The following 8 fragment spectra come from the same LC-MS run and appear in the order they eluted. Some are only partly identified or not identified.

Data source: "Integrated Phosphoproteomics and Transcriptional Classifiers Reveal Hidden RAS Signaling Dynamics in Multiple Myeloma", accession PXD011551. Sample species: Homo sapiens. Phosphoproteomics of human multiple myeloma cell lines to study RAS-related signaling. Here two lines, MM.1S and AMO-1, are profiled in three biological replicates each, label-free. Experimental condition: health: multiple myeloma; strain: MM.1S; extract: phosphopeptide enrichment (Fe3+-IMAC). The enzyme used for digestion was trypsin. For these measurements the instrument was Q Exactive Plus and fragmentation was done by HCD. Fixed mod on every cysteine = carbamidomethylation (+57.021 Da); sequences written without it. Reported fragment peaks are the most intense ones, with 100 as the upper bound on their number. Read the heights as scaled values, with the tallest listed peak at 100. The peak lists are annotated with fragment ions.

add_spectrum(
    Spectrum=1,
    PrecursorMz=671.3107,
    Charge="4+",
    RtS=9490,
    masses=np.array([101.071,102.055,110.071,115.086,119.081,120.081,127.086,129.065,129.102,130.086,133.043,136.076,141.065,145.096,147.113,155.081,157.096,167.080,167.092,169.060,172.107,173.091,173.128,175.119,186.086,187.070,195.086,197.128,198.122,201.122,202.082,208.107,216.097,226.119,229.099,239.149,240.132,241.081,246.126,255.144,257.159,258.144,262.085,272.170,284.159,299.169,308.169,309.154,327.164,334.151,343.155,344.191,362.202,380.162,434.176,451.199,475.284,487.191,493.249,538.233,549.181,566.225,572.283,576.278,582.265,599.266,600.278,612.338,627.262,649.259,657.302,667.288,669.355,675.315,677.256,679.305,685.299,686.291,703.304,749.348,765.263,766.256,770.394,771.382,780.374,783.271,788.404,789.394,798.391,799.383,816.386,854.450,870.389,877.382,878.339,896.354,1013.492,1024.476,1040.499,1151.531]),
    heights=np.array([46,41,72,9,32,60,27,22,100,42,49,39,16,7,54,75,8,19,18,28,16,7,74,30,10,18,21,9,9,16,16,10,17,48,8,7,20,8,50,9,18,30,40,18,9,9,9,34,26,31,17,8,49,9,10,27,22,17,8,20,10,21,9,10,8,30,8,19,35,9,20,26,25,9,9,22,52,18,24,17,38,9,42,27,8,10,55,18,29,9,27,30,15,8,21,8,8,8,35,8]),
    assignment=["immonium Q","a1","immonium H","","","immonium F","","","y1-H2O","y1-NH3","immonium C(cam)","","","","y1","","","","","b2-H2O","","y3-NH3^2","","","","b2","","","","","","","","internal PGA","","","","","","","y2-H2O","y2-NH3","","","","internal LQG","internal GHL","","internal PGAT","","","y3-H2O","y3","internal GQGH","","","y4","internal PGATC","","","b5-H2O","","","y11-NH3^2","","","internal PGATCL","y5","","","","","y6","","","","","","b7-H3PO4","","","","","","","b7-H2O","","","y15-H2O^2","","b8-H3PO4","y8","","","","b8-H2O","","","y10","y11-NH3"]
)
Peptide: EGS[+79.9663]GRFSLPGATCLQGEGQGHLSQK via the M+1 peak 0.50; or EGSGRFS[+79.9663]LPGATCLQGEGQGHLSQK via the M+1 peak 0.35
These differ only in where the modification sits.
From protein: Gasdermin-D (GSDMD, P57764) | Species: Homo sapiens

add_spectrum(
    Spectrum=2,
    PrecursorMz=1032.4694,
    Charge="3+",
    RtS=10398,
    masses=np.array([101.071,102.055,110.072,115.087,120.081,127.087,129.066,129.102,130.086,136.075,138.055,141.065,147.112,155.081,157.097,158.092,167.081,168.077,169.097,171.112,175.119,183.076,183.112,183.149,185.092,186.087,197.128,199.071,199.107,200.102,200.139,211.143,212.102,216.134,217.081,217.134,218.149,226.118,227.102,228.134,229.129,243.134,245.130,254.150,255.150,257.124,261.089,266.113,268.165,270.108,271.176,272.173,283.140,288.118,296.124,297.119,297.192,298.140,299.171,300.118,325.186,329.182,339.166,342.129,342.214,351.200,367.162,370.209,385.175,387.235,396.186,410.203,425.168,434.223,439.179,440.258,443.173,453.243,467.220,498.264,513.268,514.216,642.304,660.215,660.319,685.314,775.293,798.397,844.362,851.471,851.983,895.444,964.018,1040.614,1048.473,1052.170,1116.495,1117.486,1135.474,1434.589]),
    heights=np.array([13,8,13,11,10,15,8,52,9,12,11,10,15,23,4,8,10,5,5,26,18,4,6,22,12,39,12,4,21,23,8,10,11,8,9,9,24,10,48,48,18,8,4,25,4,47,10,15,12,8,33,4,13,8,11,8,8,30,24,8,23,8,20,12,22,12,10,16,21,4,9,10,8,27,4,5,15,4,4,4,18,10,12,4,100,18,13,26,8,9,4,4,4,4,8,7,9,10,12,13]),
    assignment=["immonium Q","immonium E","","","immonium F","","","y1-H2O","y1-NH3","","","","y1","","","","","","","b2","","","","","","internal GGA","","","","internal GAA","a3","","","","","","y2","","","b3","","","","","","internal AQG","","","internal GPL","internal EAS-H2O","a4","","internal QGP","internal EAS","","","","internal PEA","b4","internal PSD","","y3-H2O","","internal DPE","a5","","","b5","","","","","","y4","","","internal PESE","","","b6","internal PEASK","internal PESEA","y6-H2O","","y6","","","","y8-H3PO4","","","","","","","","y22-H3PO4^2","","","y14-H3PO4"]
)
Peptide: LGGAAQGPLPEASKGDLPSDSGFS[+79.9663]DPESEAK via the M+1 peak 0.80; or LGGAAQGPLPEASKGDLPSDS[+79.9663]GFSDPESEAK via the M+1 peak 0.05
These differ only in where the modification sits.
From protein: Histone-lysine N-methyltransferase, H3 lysine-79 specific (DOT1L, Q8TEK3) | Species: Homo sapiens

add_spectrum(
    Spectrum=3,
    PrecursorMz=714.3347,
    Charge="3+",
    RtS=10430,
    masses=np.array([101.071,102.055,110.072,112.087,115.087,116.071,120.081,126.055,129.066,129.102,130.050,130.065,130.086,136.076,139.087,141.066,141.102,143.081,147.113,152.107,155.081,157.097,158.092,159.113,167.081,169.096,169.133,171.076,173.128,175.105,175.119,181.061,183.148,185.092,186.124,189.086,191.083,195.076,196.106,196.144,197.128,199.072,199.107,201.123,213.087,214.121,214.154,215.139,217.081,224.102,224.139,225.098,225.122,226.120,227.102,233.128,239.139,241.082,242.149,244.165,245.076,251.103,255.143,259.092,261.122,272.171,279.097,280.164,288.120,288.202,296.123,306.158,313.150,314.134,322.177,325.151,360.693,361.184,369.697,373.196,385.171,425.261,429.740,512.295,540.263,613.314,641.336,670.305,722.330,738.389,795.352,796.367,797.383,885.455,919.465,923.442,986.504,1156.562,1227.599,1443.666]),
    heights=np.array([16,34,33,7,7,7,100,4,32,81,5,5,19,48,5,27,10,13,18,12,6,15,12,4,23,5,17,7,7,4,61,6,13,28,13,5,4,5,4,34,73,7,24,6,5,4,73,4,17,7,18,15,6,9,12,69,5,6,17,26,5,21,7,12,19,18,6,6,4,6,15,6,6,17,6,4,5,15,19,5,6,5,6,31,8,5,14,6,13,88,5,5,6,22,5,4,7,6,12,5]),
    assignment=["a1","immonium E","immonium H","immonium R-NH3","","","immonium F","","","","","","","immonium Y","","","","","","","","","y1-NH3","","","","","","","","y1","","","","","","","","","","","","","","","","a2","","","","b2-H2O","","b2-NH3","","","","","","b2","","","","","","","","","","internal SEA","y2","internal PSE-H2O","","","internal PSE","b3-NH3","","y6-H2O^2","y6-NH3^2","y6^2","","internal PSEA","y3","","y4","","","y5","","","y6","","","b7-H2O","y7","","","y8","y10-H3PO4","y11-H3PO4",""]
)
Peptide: QLPYPSEAS[+79.9663]TTFPESHLR via the M+1 peak 0.50; or QLPYPSEAST[+79.9663]TFPESHLR via the M+1 peak 0.30; or QLPYPS[+79.9663]EASTTFPESHLR via the M+1 peak 0.15
These differ only in where the modification sits.
From protein: Gamma-interferon-inducible protein 16 (IFI16, Q16666) | Species: Homo sapiens

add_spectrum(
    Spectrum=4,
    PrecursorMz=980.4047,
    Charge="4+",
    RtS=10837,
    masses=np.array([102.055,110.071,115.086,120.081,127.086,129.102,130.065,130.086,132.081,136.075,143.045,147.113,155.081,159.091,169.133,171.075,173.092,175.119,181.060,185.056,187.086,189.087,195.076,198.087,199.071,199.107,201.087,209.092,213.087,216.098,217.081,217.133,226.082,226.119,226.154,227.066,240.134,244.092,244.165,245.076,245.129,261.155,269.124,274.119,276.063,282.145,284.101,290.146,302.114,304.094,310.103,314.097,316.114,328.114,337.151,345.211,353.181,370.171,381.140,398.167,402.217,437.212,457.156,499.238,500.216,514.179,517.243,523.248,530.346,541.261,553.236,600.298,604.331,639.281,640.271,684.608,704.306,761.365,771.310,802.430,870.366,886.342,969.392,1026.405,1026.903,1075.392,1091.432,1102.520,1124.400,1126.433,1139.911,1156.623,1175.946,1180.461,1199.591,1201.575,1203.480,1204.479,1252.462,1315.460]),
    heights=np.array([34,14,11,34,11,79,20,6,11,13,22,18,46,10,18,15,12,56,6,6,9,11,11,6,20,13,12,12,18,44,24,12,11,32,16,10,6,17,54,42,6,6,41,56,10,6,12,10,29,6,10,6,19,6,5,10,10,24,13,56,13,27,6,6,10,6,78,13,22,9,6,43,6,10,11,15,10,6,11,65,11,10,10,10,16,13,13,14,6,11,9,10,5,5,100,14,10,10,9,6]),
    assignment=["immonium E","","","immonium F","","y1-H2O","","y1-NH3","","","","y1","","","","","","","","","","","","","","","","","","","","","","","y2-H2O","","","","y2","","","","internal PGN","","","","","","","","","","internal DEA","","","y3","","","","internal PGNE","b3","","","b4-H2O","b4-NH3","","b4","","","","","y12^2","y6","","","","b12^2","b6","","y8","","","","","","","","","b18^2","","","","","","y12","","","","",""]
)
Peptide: KLCDPFGSCDARFS[+79.9663]DS[+79.9663]EDEAATVPGNEPTTASTPK via the M+1 peak 0.45; or KLCDPFGS[+79.9663]CDARFS[+79.9663]DSEDEAATVPGNEPTTASTPK via the M+1 peak 0.15; or KLCDPFGS[+79.9663]CDARFSDS[+79.9663]EDEAATVPGNEPTTASTPK via the M+1 peak 0.15
These differ only in where the modification sits.

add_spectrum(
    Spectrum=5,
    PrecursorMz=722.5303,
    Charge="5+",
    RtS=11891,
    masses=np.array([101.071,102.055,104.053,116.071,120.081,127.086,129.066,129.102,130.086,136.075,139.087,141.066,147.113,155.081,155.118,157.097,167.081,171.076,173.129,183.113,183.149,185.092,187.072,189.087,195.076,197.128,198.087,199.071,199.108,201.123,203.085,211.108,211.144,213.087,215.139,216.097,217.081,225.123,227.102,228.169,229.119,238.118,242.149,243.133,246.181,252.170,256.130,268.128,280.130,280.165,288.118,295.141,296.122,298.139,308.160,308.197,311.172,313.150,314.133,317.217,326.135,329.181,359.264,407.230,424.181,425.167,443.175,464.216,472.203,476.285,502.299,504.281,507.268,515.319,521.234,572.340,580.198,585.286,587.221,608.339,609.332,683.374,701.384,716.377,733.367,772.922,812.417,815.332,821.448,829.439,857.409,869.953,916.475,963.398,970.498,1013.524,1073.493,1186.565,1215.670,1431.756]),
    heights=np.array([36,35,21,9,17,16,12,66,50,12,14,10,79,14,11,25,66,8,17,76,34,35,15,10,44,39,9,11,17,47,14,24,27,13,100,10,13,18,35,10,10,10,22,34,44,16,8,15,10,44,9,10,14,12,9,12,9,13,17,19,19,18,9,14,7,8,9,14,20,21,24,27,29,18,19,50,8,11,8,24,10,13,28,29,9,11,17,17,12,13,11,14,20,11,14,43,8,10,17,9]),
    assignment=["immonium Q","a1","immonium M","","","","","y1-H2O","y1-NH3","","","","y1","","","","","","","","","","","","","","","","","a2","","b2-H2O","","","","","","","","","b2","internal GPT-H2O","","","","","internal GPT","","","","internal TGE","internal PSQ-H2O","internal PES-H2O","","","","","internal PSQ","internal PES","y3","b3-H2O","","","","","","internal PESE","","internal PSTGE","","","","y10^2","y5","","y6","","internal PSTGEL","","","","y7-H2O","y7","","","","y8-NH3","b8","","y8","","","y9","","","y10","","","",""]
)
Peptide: EVDPSTGELQS[+79.9663]LQMPESEGPSSLDPSQEGPTGLK via the M+2 peak 0.50; or EVDPSTGELQSLQMPES[+79.9663]EGPSSLDPSQEGPTGLK via the M+2 peak 0.10; or EVDPS[+79.9663]TGELQSLQMPESEGPSSLDPSQEGPTGLK via the M+2 peak 0.10; or EVDPSTGELQSLQMPESEGPSS[+79.9663]LDPSQEGPTGLK via the M+2 peak 0.10
These differ only in where the modification sits.

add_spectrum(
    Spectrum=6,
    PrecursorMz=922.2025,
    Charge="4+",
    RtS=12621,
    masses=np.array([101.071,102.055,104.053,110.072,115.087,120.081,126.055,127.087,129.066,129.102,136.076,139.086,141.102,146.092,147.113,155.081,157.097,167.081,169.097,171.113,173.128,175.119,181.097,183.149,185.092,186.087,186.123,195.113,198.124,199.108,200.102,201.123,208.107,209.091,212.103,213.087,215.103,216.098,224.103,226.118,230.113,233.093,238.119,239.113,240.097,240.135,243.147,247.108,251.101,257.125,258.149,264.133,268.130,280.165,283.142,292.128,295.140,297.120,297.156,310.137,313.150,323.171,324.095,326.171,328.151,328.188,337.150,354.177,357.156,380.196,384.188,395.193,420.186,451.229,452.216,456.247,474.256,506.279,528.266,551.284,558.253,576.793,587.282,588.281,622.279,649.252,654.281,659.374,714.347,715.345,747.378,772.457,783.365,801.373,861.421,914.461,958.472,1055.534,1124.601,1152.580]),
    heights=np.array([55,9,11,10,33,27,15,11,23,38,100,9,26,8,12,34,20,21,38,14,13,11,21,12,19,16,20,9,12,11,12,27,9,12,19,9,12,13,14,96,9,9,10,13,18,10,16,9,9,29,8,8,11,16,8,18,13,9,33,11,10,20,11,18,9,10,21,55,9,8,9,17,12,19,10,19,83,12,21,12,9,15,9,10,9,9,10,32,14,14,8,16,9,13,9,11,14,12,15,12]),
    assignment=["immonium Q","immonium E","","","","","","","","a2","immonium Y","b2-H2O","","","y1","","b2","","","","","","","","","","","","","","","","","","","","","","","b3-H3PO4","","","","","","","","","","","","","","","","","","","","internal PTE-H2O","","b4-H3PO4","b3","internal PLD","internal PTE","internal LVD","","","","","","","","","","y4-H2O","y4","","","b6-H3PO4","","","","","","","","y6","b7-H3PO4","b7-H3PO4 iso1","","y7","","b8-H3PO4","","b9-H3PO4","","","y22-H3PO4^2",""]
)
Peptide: VGS[+79.9663]PLDYSLVDLPSTNGQS[+79.9663]PGKAIENLIGKPTEK via the M+1 peak 0.55; or VGS[+79.9663]PLDYSLVDLPS[+79.9663]TNGQSPGKAIENLIGKPTEK via the M+1 peak 0.20; or VGS[+79.9663]PLDYSLVDLPST[+79.9663]NGQSPGKAIENLIGKPTEK via the M+1 peak 0.15
These differ only in where the modification sits.
From protein: Remodeling and spacing factor 1 (RSF1, Q96T23) | Species: Homo sapiens

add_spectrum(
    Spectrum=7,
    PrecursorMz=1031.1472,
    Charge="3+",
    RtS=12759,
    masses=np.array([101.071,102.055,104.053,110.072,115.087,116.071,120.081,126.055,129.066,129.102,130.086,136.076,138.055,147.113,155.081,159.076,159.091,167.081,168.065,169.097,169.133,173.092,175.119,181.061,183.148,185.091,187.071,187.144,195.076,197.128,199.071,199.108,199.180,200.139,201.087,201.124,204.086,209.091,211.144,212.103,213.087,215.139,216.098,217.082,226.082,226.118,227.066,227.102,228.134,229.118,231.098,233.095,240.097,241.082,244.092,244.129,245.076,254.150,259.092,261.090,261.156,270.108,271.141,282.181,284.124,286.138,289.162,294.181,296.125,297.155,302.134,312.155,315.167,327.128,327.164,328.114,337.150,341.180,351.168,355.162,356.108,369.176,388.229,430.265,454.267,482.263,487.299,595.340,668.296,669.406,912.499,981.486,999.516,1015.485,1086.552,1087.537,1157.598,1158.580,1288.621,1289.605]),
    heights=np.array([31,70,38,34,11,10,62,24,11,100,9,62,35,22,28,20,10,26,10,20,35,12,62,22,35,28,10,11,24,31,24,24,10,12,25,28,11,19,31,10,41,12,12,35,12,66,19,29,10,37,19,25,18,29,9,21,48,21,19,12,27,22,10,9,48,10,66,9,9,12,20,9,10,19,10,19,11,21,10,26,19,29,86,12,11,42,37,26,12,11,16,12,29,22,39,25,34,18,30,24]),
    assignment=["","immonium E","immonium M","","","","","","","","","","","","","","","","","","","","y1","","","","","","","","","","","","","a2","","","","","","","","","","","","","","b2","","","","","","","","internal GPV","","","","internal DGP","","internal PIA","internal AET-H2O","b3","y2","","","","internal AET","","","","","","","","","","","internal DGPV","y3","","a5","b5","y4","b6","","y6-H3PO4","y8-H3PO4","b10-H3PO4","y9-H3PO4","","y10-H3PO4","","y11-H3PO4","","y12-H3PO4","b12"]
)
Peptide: IDGPVISEST[+79.9663]PIAETIMASSNES[+79.9663]LVVNR via the M+2 peak 0.30; or IDGPVISES[+79.9663]TPIAETIMASSNES[+79.9663]LVVNR via the M+2 peak 0.25; or IDGPVISESTPIAET[+79.9663]IMASSNES[+79.9663]LVVNR via the M+2 peak 0.20; or IDGPVIS[+79.9663]ESTPIAETIMASSNES[+79.9663]LVVNR via the M+2 peak 0.15
These differ only in where the modification sits.
From protein: Lamina-associated polypeptide 2, isoforms beta/gamma (TMPO, P42167) | Species: Homo sapiens

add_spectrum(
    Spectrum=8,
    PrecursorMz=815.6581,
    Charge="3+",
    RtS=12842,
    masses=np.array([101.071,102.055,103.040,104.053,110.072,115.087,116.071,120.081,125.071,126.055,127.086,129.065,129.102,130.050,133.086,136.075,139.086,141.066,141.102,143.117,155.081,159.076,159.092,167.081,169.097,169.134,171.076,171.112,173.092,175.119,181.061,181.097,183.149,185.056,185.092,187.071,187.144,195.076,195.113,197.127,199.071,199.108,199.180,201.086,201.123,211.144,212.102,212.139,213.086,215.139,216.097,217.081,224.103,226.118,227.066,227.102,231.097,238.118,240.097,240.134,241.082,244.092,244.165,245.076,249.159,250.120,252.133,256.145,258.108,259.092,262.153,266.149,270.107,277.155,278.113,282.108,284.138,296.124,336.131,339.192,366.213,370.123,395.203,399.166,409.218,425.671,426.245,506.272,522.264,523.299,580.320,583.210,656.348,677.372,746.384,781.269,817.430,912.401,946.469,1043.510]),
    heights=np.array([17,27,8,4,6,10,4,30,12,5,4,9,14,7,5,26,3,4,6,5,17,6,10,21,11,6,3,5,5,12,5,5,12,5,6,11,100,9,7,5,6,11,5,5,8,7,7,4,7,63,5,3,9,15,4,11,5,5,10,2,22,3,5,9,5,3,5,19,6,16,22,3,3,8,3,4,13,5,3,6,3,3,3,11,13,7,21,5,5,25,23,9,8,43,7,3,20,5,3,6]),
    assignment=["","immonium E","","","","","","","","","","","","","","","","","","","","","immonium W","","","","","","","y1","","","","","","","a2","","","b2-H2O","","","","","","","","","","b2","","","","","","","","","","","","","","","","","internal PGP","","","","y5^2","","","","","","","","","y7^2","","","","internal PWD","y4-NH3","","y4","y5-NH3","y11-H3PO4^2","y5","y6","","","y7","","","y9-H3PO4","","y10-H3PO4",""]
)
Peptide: TLLPWDS[+79.9663]DES[+79.9663]PEAS[+79.9663]PGPPGPR 0.80